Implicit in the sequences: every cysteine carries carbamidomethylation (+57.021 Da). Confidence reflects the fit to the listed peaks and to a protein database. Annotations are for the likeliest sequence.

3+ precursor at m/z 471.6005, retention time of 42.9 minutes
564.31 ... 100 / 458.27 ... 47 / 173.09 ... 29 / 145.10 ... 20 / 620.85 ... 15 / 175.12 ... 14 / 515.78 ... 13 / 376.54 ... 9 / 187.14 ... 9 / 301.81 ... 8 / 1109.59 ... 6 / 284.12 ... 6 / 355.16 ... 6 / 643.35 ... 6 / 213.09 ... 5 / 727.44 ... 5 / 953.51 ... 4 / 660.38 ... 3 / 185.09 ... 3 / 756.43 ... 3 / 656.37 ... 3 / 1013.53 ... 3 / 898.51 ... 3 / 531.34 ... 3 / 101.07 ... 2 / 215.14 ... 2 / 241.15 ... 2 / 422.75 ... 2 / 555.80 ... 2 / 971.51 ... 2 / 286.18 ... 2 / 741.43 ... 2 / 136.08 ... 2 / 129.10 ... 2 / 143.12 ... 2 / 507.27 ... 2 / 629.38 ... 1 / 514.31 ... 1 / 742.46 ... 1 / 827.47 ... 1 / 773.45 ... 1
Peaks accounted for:
  175.12 y(1)
  531.34 y(4)
  660.38 y(5)
  422.75 y(7)^2+
  458.27 y(8)^2+
  515.78 y(9)^2+
  564.31 y(10)^2+
  376.54 y(10)^3+
  620.85 y(11)^2+
  656.37 y(12)^2+
  173.09 b(2)
  286.18 b(3)
  514.31 y(4)-NH3
  643.35 y(5)-NH3
  756.43 y(6)-NH3
  827.47 y(7)-NH3
  898.51 y(8)-NH3
  1013.53 y(9)-NH3
  507.27 y(9)-NH3^2+
  555.80 y(10)-NH3^2+
  145.10 a(2)
  185.09 internal PD-CO
  213.09 internal PD
  284.12 internal PDA
  355.16 internal PDAA
Hits: {"TAIPDAAIESIRR": "99%"}
Theoretical neutral mass: 1411.7783 Da | Matched intensity: 85% | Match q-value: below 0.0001 | Neutral mass: 1411.780 Da

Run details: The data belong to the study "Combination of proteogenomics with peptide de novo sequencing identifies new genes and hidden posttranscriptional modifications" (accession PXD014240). In terms of species, the sample is from Sordaria macrospora. Recorded for this sample: strain: R19027 (wild type); genotype: wild type; genome: PRJNA391581; material: mycelium; time: 7 days; medium: BMM liquid medium; method: trypsin digestion, pH 8. The proteins were cleaved with trypsin.